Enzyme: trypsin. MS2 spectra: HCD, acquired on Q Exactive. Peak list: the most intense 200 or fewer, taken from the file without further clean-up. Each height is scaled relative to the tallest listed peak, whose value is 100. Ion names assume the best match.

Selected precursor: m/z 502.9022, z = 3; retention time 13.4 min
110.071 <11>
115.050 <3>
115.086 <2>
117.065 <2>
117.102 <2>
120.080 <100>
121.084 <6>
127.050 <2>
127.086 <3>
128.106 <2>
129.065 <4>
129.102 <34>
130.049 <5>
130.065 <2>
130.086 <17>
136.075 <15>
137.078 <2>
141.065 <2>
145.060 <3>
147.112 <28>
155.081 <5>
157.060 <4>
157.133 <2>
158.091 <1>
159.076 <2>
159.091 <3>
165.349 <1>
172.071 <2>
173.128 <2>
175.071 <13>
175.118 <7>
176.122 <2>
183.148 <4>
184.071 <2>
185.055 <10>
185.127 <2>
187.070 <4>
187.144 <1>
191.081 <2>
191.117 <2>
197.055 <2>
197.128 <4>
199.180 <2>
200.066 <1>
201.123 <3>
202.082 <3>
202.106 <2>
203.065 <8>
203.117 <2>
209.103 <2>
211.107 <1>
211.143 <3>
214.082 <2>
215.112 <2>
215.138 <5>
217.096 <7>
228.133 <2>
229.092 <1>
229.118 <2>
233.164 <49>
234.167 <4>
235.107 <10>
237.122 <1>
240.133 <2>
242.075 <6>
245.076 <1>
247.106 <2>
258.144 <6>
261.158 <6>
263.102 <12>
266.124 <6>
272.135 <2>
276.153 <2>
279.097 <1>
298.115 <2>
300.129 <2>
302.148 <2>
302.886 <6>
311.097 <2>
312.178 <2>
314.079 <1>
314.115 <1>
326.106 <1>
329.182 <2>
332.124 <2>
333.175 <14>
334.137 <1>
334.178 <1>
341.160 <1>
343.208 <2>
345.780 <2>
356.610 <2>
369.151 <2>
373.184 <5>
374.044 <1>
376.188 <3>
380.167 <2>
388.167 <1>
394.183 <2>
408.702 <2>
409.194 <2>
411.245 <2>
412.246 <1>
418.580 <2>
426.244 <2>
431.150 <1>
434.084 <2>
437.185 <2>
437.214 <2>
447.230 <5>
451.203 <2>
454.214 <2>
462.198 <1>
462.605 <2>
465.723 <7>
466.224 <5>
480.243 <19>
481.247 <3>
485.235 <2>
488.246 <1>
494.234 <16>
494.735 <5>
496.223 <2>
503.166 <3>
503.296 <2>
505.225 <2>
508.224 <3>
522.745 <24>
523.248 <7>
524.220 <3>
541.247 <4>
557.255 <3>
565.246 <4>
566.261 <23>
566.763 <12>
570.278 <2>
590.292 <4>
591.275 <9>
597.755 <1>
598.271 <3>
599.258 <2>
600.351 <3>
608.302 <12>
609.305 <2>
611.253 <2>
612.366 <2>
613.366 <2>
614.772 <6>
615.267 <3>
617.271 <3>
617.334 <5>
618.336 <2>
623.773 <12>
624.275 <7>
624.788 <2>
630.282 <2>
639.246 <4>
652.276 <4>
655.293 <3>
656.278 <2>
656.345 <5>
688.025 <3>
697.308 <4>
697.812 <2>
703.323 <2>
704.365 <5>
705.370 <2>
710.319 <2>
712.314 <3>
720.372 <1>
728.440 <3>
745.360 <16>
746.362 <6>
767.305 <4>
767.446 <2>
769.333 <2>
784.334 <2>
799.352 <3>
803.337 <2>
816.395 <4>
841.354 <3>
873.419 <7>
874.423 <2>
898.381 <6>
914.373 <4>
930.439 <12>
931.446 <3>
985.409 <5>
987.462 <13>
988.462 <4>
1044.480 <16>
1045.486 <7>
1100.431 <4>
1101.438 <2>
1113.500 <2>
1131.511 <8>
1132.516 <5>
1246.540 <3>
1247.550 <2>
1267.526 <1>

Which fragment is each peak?
147.112 [y_1+ +K] | 276.153 [y_2+ +E] | 333.175 [y_3+ +G] | 480.243 [y_4+ +F] | 608.302 [y_5+ +Q] | 745.360 [y_6+ +H] | 373.184 [y_6++] | 816.395 [y_7+ +A] | 408.702 [y_7++] | 873.419 [y_8+ +G] | 437.214 [y_8++] | 930.439 [y_9+ +G] | 465.723 [y_9++] | 987.462 [y_10+ +G] | 494.234 [y_10++] | 1044.480 [y_11+ +G] | 522.745 [y_11++] | 1131.511 [y_12+ +S] | 566.261 [y_12++] | 1246.540 [y_13+ +D] | 623.773 [y_13++] | 697.308 [y_14++ +F] | 261.158 [b_2+ +IF] | 376.188 [b_3+ +D] | 129.102 [y_1-H2O+] | 130.086 [y_1-NH3+] | 258.144 [y_2-H2O+] | 590.292 [y_5-H2O+] | 591.275 [y_5-NH3+] | 1113.500 [y_12-H2O+] | 557.255 [y_12-H2O++] | 614.772 [y_13-H2O++] | 505.225 [b_11-H2O++] | 233.164 [a_2+] | 115.050 [internal GG] | 117.065 [internal SG-CO] | 127.050 [internal SG-H2O] | 129.065 [internal GA] | 145.060 [internal SG] | 159.076 [internal GE-CO] | 172.071 [internal GGG] | 175.071 [internal DS-CO] | 184.071 [internal SGG-H2O] | 185.055 [internal DS-H2O] | 187.070 [internal GE] | 202.082 [internal SGG] | 203.065 [internal DS] | 209.103 [internal AH] | 229.092 [internal GGGG] | 235.107 [internal FD-CO] | 263.102 [internal FD] | 266.124 [internal HQ] | 334.137 [internal FGE] | 394.183 [internal GAHQ] | 462.198 [internal QFGE] | 110.071 [imm(H)] | 120.080 [imm(F)] | 121.084 [imm(F) M+1] | 234.167 [a_2+ M+1] | 334.178 [y_3+ M+1] | 466.224 [y_9++ M+1] | 481.247 [y_4+ M+1] | 494.735 [y_10++ M+1] | 523.248 [y_11++ M+1] | 566.763 [y_12++ M+1] | 609.305 [y_5+ M+1] | 624.275 [y_13++ M+1] | 697.812 [y_14++ M+1] | 746.362 [y_6+ M+1] | 874.423 [y_8+ M+1] | 931.446 [y_9+ M+1] | 988.462 [y_10+ M+1] | 1045.486 [y_11+ M+1] | 1132.516 [y_12+ M+1] | 1247.550 [y_13+ M+1]

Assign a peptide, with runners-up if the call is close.
1. IFDSGGGGAHQFGEK - confident

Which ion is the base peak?
The ion observed at m/z 120.080 is imm(F). It represents the immonium ion of phenylalanine.

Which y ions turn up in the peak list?
y1, y2, y3, y4, y5, y6, y7, y8, y9, y10, y11, y12, y13 and y14.

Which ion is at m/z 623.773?
m/z 623.773 is assigned as y_13++, that is, the last 13 residues (DSGGGGAHQFGEK), charge 2+.